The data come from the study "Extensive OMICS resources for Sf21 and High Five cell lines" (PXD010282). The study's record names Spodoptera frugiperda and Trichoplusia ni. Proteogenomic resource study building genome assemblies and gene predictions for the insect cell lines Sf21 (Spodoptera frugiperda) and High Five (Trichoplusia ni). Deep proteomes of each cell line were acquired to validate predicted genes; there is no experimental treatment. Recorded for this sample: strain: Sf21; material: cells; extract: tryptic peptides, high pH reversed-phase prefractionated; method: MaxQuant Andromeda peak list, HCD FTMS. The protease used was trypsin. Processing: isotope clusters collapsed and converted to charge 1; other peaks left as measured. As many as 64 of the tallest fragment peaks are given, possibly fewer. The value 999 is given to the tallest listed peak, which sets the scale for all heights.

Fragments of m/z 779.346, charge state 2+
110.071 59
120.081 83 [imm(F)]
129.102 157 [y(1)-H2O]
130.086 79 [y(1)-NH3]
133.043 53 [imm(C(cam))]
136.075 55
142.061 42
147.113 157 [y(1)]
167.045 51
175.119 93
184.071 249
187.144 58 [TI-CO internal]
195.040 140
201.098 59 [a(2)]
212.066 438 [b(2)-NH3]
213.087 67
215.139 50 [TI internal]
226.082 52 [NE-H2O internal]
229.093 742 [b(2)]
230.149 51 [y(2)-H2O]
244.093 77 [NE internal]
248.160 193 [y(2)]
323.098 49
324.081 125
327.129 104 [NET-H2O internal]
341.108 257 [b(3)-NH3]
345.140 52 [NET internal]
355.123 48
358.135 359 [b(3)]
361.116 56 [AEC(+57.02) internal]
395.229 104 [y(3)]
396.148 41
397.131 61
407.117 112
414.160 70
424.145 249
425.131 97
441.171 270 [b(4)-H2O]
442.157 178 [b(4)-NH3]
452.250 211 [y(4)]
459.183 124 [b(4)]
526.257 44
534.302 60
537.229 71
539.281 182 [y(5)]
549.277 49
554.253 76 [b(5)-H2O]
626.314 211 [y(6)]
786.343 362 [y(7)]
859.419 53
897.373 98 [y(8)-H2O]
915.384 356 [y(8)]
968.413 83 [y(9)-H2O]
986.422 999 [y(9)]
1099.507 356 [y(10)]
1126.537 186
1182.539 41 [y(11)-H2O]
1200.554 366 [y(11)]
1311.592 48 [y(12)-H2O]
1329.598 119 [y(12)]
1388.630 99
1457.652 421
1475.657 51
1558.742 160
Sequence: NNETIAEC(+57.02)SSGFTK
Probability correct: 0.99
Modifications: carbamidomethylation on C8; Matched intensity: 72%; Cleavages seen: 12 of 13; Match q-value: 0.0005; Precursor neutral mass: 1556.677 Da; Residues the ladder does not order: none